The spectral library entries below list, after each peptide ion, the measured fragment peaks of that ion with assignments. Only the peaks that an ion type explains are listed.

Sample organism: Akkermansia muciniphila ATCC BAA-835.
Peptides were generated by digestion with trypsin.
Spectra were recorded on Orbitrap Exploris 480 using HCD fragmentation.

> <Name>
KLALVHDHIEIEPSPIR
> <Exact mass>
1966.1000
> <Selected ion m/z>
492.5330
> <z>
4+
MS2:
102.06 : 32% Imm-E
110.07 : 11% Imm-H
175.12 : 21% y1
193.13 : 9% y3++
285.17 : 27% y5++
288.20 : 30% y2
385.26 : 56% y3
386.22 : 9% b10+++
449.25 : 10% b8-NH3++
457.76 : 28% b8++
472.29 : 27% y4
514.31 : 16% b9++
551.33 : 11% y5-H2O
569.34 : 100% y5
578.83 : 92% b10++
635.37 : 21% b11++
680.37 : 10% y6-H2O
699.89 : 14% b12++
//
Probability: 99%

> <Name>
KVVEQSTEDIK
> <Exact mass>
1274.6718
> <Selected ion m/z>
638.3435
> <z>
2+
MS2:
101.11 : 8% a1
129.10 : 100% y1-H2O
130.09 : 10% y1-NH3
147.11 : 30% y1
228.17 : 8% b2
260.20 : 46% y2
327.24 : 7% b3
375.23 : 7% y3
605.32 : 7% y5
629.34 : 11% precursor-H2O++
629.83 : 15% precursor-NH3++
692.35 : 15% y6
803.39 : 5% y7-NH3
820.40 : 14% y7
901.47 : 7% b8
949.44 : 33% y8
1016.49 : 52% b9
1048.52 : 76% y9
1129.57 : 12% b10
1147.59 : 28% y10
//
Probability: 99%